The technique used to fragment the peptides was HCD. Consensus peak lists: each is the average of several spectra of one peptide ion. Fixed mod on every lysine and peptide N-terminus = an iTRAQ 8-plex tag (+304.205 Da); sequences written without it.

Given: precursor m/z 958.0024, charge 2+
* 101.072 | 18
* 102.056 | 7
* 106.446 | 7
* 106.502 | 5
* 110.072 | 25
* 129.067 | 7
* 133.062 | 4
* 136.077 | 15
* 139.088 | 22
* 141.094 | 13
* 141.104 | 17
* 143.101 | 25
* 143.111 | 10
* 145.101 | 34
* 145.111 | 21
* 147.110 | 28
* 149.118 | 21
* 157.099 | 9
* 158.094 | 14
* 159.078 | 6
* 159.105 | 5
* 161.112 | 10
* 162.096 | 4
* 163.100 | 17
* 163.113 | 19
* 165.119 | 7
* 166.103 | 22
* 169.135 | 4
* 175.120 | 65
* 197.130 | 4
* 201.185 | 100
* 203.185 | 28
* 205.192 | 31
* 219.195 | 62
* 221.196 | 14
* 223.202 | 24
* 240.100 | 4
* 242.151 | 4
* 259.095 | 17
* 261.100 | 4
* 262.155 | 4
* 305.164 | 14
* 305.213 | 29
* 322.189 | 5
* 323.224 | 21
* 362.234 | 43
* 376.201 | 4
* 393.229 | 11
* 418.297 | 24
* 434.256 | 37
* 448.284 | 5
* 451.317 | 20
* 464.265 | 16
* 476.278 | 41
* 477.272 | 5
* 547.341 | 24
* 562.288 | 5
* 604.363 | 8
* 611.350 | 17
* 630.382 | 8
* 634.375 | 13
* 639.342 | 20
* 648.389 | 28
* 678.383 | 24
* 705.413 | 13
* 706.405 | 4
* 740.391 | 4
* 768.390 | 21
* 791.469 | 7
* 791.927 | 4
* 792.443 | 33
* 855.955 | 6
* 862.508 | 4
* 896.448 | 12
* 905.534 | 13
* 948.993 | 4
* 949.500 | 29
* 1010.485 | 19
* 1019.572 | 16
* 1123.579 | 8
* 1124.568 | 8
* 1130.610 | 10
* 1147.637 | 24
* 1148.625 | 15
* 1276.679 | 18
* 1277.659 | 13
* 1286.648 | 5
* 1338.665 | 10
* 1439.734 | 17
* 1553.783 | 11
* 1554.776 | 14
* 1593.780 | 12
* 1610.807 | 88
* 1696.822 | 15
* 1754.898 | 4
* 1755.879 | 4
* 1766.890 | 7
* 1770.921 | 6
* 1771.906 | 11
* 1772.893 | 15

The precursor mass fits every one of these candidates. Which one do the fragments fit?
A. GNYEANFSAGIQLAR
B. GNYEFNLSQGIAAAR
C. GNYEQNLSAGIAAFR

Option C. The counts of b and y ions that match are 9 for A, 9 for B and 21 for C.

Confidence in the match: 99%
What each peak is: 101.072 [immonium Q], 102.056 [immonium E], 136.077 [immonium Y], 158.094 [y1-NH3], 175.120 [y1], 242.151 [AGI internal], 305.164 [y2-NH3], 305.213 [tag ion], 322.189 [y2], 362.234 [b1], 376.201 [y3-NH3], 393.229 [y3], 448.284 [a2], 464.265 [y4], 476.278 [b2], 611.350 [a3], 634.375 [y6], 639.342 [b3], 705.413 [y7], 706.405 [y7 isotope], 740.391 [a4], 768.390 [b4], 792.443 [y8], 896.448 [b5], 905.534 [y9], 948.993 [parent-H2O++], 949.500 [parent-NH3++], 1010.485 [b6], 1019.572 [y10], 1123.579 [b7], 1124.568 [b7 isotope], 1130.610 [y11-NH3], 1147.637 [y11], 1148.625 [y11 isotope], 1276.679 [y12], 1338.665 [b10], 1439.734 [y13], 1553.783 [y14], 1554.776 [y14 isotope]